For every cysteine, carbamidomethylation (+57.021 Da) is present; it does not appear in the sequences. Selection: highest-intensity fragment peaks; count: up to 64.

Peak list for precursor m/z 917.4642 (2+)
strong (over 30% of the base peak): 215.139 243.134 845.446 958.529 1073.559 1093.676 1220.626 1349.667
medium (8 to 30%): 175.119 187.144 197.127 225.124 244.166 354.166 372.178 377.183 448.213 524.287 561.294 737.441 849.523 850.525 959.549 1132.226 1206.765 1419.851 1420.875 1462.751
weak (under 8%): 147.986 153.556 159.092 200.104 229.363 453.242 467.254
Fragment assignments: y1 (175.119); y4 (448.213); y5 (561.294); y8 (845.446); y9 (958.529); y10 (1073.559); y11 (1220.626); y12 (1349.667); y13 (1462.751); b2 (243.134); b3 (372.178); b2-H2O (225.124); b3-H2O (354.166); b4-H2O (467.254); a2 (215.139)
Match: ELELEFDLGNLLASDR (0.99)
Elemental formula: C80H128N20O29 | Monoisotopic mass: 1832.9156 Da | Intensity explained: 61% | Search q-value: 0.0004

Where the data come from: Sample: Mus musculus. Recorded for this sample: strain: EGFP-SSC cell line; material: spermatogonial stem cell lysate; treatment: H3K9me2 peptide bait; time: 48 h differentiation co-culture; extract: biotin-streptavidin peptide pull-down, on-bead digest. The proteins were cleaved with trypsin. Instrument used: Orbitrap Fusion Lumos. Note that fragments of known charge are reported as if singly charged.